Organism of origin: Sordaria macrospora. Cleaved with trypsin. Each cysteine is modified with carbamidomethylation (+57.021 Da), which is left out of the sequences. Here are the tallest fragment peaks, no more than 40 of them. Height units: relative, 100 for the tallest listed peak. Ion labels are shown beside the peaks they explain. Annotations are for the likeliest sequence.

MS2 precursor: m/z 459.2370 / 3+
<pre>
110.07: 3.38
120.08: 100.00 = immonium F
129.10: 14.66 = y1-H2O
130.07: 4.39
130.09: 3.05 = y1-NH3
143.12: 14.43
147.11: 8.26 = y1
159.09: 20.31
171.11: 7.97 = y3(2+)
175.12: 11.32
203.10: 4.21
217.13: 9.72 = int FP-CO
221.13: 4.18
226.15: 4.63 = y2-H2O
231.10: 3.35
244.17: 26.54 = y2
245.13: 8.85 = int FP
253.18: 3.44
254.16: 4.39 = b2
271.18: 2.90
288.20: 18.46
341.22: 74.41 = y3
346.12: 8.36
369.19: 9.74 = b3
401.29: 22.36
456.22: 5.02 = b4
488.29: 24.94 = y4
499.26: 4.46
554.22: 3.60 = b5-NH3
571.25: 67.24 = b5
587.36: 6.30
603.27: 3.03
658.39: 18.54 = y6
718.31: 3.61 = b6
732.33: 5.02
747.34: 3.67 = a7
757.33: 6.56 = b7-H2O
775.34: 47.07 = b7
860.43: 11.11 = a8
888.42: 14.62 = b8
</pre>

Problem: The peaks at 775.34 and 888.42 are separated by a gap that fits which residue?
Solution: Difference 113.08, in line with leucine or isoleucine (L/I) (residue mass 113.08).

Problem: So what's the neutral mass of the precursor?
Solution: 1374.689 Da, where the mass equals 3 times (m/z − 1.00728).

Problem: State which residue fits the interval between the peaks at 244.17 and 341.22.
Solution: The gap comes to 97.05. The residue that fits is proline (P), residue mass 97.05.

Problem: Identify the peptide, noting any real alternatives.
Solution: RPDSDFGLFPPK, probability 99%

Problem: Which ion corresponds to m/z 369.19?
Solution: The ion at m/z 369.19 is b3, corresponding to the first 3 residues (RPD), charge 1+.

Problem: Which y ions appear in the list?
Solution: y1, y2, y3, y4 and y6.